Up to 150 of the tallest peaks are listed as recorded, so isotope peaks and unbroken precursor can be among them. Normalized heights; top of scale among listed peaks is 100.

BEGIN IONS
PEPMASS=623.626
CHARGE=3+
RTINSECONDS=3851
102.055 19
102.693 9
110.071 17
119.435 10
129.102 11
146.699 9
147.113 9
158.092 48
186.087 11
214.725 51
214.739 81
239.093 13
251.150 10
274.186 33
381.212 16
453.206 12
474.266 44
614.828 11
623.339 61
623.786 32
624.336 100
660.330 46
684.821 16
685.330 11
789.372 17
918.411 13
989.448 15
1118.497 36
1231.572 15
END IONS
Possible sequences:
1) NASDIHIEAEEGEAEVR	99%
Modified residues: none | Formula: C76H121N23O32 | Bond coverage: 10 of 16 | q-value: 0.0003 | Order taken from the database: N1-A2, S3-I5, G12-E13, A14-E15, V16-R17
Marked peaks:
274.186 → y_2
474.266 → y_4
660.330 → y_6
789.372 → y_7
918.411 → y_8
989.448 → y_9
1118.497 → y_10
1231.572 → y_11
684.821 → y_12^2
186.087 → b_2
158.092 → a_2
251.150 → int(IH)
453.206 → int(SDIH)
102.055 → E immonium
110.071 → H immonium

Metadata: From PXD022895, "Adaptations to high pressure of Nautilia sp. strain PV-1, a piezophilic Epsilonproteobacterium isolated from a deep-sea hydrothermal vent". Taxon: Nautilia sp. PV-1. Experimental condition: strain: PV-1; material: cells; genome: NZ_CP026530. Protein digestion was performed with trypsin. The experiment used Q Exactive HF as its mass spectrometer.